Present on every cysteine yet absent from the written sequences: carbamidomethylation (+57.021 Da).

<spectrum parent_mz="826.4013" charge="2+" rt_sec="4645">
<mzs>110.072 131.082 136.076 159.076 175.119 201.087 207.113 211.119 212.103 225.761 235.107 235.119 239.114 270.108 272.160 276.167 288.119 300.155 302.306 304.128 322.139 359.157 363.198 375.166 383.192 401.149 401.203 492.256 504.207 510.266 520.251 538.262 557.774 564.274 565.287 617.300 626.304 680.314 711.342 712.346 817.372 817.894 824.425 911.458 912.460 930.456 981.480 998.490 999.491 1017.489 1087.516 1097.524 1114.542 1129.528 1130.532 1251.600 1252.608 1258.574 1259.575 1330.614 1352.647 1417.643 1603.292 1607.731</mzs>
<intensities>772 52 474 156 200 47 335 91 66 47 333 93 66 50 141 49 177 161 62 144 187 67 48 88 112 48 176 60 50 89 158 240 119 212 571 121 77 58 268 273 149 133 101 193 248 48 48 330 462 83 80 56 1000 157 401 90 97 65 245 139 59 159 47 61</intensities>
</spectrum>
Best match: (+42.01)-SGLTHPSIHDGWFR
Chance of being right: 0.99
Modifications: acetylation on the N-terminus
Molecular formula: C75H106N22O21
Calculated mass: 1650.7903 Da
Mass error: -1.4 ppm
Explained intensity: 49%
Backbone bonds with an ion: 10 of 13
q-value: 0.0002
Protein: Spermidine synthase (A0A0F7SNB1)
Position in protein: 2-15
Protein's organism: Phaffia rhodozyma
Interpreted peaks:
175.12 y1+
565.29 y4+
680.31 y5+
817.37 y6+
930.46 y7+
1017.49 y8+
1114.54 y9+
557.77 y9++
1251.60 y10+
626.30 y10++
1352.65 y11+
300.16 b3+
401.20 b4+
538.26 b5+
1087.52 b10+
1330.61 b12+
1097.52 y9-NH3+
383.19 b4-H2O+
520.25 b5-H2O+
617.30 b6-H2O+
159.08 a2+
272.16 a3+
510.27 a5+
817.89 precursor-NH3++
211.12 TH-CO internal
235.12 HP internal
239.11 TH internal
110.07 immonium H
1252.61 y10+ isotope
Probably co-isolated: YASAEMSSLFSNSTR, charge 2, m/z 825.88; its peaks: b2+ 235.11, y2+ 276.17, b3+ 322.14, y3+ 363.20, y5+ 564.27, y6+ 711.34, y7+ 824.43, y8+ 911.46, y9+ 998.49, y10+ 1129.53, y11+ 1258.57

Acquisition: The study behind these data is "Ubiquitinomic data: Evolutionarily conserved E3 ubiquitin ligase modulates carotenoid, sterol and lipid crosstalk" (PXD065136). Sampled organism(s): Phaffia rhodozyma. The sample: strain: CBS 6938; material: cells; time: 12 h culture; extract: K-ε-GG ubiquitin remnant peptide enrichment. Enzyme: trypsin. The spectra come from Q Exactive HF-X, and fragmentation was by HCD.